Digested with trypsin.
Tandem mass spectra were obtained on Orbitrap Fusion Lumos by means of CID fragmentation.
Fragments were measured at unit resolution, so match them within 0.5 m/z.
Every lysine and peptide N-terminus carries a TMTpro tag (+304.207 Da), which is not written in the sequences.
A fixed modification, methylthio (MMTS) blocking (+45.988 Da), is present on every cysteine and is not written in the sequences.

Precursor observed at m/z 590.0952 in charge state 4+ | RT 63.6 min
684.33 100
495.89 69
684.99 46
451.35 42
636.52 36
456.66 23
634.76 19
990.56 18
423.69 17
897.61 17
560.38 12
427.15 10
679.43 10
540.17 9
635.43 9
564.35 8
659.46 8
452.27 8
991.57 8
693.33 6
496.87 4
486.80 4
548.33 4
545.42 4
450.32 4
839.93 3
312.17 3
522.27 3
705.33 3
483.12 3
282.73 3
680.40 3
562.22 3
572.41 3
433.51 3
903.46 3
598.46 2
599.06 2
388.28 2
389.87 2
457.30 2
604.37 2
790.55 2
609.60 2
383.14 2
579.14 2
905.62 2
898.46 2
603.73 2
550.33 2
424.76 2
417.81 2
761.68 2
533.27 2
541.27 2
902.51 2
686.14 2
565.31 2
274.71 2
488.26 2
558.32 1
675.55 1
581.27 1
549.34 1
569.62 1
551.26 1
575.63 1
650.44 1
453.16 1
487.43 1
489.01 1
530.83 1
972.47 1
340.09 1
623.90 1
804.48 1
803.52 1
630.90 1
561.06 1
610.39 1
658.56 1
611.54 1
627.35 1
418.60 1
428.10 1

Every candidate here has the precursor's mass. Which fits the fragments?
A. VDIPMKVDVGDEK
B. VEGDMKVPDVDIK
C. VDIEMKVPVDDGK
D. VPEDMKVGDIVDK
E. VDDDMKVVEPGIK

Which one? B, VEGDMKVPDVDIK.

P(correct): 99%
Peak identities: 451.35 is y1+ | 452.27 is y1+ M+1 | 495.89 is y6++ | 545.42 is y7++ | 564.35 is y2+ | 565.31 is y2+ M+1 | 572.41 is b3-H2O+ | 634.76 is b6++ | 679.43 is y3+ | 680.40 is y3+ M+1 | 684.33 is b7++ | 705.33 is b4+ | 790.55 is b9++ | 839.93 is b10++ | 897.61 is b11++ | 990.56 is y6+ | 991.57 is y6+ M+1